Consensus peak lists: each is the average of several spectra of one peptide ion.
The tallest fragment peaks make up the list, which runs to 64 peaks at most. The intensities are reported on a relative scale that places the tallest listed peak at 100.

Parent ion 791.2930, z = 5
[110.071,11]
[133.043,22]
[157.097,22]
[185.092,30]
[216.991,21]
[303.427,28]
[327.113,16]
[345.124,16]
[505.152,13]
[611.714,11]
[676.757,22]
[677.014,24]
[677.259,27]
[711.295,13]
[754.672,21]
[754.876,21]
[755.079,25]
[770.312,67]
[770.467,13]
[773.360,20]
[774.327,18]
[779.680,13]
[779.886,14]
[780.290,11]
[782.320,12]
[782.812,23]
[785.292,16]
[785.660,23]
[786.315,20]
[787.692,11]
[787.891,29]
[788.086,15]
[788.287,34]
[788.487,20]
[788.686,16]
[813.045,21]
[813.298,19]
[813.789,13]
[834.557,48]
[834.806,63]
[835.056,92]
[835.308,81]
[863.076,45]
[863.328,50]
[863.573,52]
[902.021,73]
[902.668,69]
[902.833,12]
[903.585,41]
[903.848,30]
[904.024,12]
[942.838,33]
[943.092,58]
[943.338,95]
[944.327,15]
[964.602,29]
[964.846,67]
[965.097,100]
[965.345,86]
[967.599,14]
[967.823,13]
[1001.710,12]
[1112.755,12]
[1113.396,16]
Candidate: PSC(cam)C(cam)ISSC(cam)C(cam)HPSC(cam)C(cam)ESSC(cam)C(cam)RPC(cam)C(cam)C(cam)VRPVC(cam)GR
Estimated probability: 60%
Runners-up: other [40%]
Marked peaks: 902.021 is y21^3+; 185.092 is b2; 345.124 is b3; 505.152 is b4; 327.113 is b3-H2O; 788.287 is b13-H2O^2+; 157.097 is a2; 787.692 is precursor-H2O^5+; 787.891 is precursor-NH3^5+; 110.071 is Imm-H; 133.043 is Imm-C(cam); 788.086 is precursor-NH3^5+ isotope

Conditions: The sample was taken from Escherichia coli. Fragmentation was done with HCD.